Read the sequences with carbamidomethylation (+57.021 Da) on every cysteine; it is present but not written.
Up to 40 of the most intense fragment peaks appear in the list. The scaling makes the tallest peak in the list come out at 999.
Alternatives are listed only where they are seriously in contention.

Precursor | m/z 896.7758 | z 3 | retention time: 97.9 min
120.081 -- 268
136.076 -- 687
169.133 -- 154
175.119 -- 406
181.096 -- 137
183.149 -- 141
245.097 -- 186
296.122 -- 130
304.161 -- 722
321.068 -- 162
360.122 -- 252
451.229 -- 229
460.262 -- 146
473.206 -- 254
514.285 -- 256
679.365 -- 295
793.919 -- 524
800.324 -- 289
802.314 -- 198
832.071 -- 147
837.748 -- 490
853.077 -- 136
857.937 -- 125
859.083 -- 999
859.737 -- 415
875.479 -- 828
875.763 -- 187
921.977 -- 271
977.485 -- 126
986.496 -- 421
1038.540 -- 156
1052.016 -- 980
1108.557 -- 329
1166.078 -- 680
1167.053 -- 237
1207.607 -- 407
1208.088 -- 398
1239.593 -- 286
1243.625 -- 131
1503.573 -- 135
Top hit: IPM(+15.99)DIMEQQPFLSDNKPLDRER (high)
PTMs: oxidation on M3
Molecular formula: C115H186N32O38S2
Monoisotopic mass: 2687.3047 Da
Precursor error: +0.3 ppm
Explained intensity: 55%
Bond coverage: 13 of 21
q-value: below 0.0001
Observed mass: 2687.306 Da
Order not shown by the fragments: P10-D14, N15-D19
Labelled peaks: imm(F) (120.081); y1 (175.119); a2 (183.149); internal PM(+15.99) (245.097); y2 (304.161); internal PM(+15.99)D (360.122); y3 (460.262); b4 (473.206); y8++ (514.285); y13++ (793.919); y14++ (857.937); y21+++ (859.083); y15++ (921.977); y16-H2O++ (977.485); y16++ (986.496); y17++ (1052.016); y18++ (1108.557); y19++ (1166.078); y20++ (1239.593)

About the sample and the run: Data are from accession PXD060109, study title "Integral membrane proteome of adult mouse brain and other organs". Origin (species): Mus musculus. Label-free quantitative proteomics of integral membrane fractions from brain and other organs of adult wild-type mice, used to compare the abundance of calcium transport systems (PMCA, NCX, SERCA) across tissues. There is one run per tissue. Experimental condition: genotype: wild type; material: kidney; extract: integral membrane fraction (carbonate-extracted); time: adult. Proteolysis: trypsin.